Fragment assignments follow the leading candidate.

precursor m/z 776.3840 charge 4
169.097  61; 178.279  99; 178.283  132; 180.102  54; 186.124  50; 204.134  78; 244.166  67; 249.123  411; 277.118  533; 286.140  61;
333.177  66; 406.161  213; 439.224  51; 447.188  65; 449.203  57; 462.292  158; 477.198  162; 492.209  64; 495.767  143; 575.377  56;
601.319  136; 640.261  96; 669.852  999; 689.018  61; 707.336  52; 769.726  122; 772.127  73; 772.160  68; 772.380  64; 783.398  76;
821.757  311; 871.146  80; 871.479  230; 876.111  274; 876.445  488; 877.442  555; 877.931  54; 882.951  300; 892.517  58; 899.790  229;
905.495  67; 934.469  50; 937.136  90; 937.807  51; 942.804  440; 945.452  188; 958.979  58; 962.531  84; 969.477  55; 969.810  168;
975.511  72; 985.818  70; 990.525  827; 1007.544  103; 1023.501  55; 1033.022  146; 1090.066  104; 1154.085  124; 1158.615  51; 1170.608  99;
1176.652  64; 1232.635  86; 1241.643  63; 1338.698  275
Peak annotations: 186.124 (y2-H2O), 204.134 (y2), 249.123 (a2), 277.118 (b2), 286.140 (internal GVE), 333.177 (y3), 406.161 (b3), 449.203 (a4), 477.198 (b4), 640.261 (b5), 689.018 (y19³⁺), 769.726 (y21³⁺), 772.127 (precursor-NH3⁴⁺), 772.380 (precursor-NH3⁴⁺ isotope), 783.398 (y7), 821.757 (y23³⁺), 876.111 (y24³⁺), 876.445 (y24³⁺ isotope), 882.951 (y16²⁺), 899.790 (y25³⁺), 942.804 (y26³⁺), 975.511 (y18²⁺), 985.818 (y27³⁺), 1033.022 (y19²⁺), 1154.085 (y21²⁺)
Best match: FEEAYGVEIDGKPGLDNIQMLHAIEEGK
Posterior probability: 90%
Close rivals: -
Chemical formula: C137H212N34O46S; Monoisotopic mass: 3101.5016 Da; Bonds covered: 12 of 27; Species: Bacillus subtilis

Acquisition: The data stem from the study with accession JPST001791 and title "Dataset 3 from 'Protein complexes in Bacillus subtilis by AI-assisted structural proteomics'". The sample derives from Bacillus subtilis subsp. subtilis str. 168. The sample: strain: 168; material: cells, soluble proteome; treatment: in-cell crosslinking with DSSO; extract: crosslinked peptides enriched by cation exchange and size exclusion chromatography. Proteins were cut into peptides with trypsin. The instrument was Orbitrap Fusion Lumos.